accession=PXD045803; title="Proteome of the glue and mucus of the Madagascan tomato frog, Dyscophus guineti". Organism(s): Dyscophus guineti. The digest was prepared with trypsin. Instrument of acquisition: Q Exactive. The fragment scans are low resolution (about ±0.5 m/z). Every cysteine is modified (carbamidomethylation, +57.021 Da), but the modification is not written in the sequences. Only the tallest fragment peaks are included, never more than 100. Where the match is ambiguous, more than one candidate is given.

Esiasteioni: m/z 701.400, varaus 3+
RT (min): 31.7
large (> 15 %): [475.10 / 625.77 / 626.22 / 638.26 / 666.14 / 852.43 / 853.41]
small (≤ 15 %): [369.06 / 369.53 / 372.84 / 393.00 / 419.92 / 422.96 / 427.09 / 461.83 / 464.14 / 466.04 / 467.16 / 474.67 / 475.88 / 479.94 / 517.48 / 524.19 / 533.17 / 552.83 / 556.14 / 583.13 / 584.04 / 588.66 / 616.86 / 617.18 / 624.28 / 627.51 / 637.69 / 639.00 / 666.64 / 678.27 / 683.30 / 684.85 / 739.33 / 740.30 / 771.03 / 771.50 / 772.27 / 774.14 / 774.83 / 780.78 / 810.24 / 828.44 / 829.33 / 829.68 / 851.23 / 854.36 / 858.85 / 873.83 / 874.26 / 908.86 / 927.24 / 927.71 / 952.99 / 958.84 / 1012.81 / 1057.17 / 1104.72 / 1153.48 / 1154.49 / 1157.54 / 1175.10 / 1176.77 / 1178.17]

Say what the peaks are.
369.06 b4-H2O; 464.14 y9++; 475.10 b9++; 625.77 y12++; 638.26 b12++; 666.14 b13++; 739.33 b7; 740.30 b7 iso1; 828.44 y8; 829.33 y8 iso1; 852.43 b8; 853.41 b8 iso1; 958.84 y18++; 1153.48 y11; 1157.54 b11-H2O

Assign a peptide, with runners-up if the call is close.
GETVRVPIPPEVGSEPVVIK
Chance of being right: 99%

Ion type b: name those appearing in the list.
b7, b8, b9, b12 and b13.

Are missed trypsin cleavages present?
1, C-terminal to R5.

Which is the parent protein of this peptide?
PRIT domain-containing protein (A0AAU7BBB6), residues 152 to 171.

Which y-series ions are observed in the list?
y8, y9, y11, y12 and y18.